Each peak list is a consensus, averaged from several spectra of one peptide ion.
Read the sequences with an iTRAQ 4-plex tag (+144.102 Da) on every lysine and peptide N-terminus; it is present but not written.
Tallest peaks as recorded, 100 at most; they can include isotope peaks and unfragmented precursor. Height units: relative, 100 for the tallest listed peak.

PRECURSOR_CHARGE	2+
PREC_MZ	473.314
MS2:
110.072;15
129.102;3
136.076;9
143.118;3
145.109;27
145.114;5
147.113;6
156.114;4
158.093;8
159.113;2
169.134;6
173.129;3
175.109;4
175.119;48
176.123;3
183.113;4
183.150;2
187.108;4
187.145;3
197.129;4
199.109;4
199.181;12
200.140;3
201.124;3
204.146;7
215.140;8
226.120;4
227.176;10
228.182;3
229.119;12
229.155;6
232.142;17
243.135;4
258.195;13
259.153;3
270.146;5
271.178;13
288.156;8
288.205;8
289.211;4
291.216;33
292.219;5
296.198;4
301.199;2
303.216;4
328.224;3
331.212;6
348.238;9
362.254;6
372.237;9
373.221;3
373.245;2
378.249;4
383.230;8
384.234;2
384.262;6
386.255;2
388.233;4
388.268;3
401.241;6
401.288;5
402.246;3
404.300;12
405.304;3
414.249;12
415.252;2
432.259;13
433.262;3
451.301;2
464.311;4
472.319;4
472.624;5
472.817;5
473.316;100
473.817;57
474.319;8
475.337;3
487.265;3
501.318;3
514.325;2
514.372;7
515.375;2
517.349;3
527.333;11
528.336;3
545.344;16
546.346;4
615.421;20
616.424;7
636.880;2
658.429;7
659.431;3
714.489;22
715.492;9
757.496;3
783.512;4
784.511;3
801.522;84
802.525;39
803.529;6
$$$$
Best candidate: SVTIILR 0.99
Chemical formula: C40[13C]3H80N11[15N]O11; Explained intensity: 50%; Backbone bonds with an ion: 6 of 6; Species: Plasmodium falciparum; Order not fixed by the main ion series: none
Annotated peaks: 145.109: cleaved tag; 158.093: y(1)-NH3; 175.119: y(1); 176.123: y(1) 13C; 204.146: a(1); 232.142: b(1); 271.178: y(2)-NH3; 288.205: y(2); 289.211: y(2) 13C; 303.216: a(2); 328.224: TII internal; 331.212: b(2); 384.262: y(3)-NH3; 401.288: y(3); 414.249: b(3)-H2O; 415.252: b(3)-H2O 13C; 432.259: b(3); 433.262: b(3) 13C; 464.311: precursor-H2O++; 473.316: precursor++; 473.817: precursor++ 13C; 474.319: precursor++ 13C2; 514.372: y(4); 515.375: y(4) 13C; 517.349: a(4); 527.333: b(4)-H2O; 528.336: b(4)-H2O 13C; 545.344: b(4); 546.346: b(4) 13C; 615.421: y(5); 616.424: y(5) 13C; 658.429: b(5); 659.431: b(5) 13C; 714.489: y(6); 715.492: y(6) 13C

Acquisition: The sample was taken from Plasmodium falciparum. These are HCD spectra.